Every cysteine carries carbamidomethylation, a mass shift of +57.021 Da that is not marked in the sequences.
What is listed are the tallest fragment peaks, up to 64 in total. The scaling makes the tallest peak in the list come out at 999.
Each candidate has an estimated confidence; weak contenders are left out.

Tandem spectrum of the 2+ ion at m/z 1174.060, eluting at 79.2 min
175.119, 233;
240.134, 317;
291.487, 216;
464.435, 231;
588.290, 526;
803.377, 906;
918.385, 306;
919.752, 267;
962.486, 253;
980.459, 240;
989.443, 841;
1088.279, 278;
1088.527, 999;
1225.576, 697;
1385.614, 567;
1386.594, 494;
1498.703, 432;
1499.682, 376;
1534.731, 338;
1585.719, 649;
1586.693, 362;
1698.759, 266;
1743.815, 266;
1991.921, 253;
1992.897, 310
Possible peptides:
#1 VTGVYELSLCHVADAGSPGMQR - 0.90
Elemental formula: C99H159N29O33S2
Explained intensity: 58%
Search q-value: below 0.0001
Residues the ladder does not order: V1-L7, A13-D14, A15-S17, P18-Q21
Explained peaks: 1088.527 (y11), 803.377 (y8), 989.443 (y10), 1225.576 (y12), 1585.719 (y15), 1385.614 (y13), 588.290 (y5), 1498.703 (y14), 240.134 (b3-H2O), 175.119 (y1)

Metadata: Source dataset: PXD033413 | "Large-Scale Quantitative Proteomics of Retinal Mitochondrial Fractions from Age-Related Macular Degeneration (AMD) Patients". Derived from Homo sapiens. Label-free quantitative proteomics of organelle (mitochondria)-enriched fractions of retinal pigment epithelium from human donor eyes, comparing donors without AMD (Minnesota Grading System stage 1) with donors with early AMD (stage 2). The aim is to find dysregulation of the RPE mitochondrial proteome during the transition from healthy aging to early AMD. Sample conditions: material: retinal pigment epithelium, organelle-enriched fraction; clinical group: early AMD (Minnesota Grading System stage 2). Enzymatic digestion was performed using trypsin. Acquisition was done on Orbitrap Fusion Lumos.